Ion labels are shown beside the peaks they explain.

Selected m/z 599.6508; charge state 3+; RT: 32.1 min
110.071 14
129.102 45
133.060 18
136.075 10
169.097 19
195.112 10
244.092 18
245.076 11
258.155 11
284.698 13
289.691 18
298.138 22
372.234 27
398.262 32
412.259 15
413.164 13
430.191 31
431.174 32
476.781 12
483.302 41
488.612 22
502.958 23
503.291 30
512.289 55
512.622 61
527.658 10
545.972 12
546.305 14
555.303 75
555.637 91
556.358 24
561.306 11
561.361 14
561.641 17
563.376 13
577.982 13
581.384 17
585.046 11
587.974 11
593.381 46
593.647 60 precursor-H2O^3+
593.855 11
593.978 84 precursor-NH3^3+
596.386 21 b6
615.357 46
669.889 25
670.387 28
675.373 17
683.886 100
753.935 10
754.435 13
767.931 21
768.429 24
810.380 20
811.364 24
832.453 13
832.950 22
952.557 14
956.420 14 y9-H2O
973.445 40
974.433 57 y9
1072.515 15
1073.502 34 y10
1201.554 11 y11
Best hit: LQLAAVQVKGEENDVPS
Conf.: uncertain
Runners-up: -
Neutral mass: 1795.931 Da
Likely interfering peptide: RTPKIQVYSRHPAEN, charge 3, m/z 599.32; its peaks: 133.060 = y1, 258.155 = b2, 430.191 = y4, 483.302 = b4, 810.380 = y7, 973.445 = y8, 1072.515 = y9

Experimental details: The sample material stems from Homo sapiens. Conditions of this sample: material: tumor tissue; clinical group: clear cell renal cell carcinoma; extract: HLA class II peptides (Tü39 and L243 immunoprecipitation). These peptides were analyzed without prior protease digestion. Instrument = LTQ Orbitrap; fragmentation = HCD.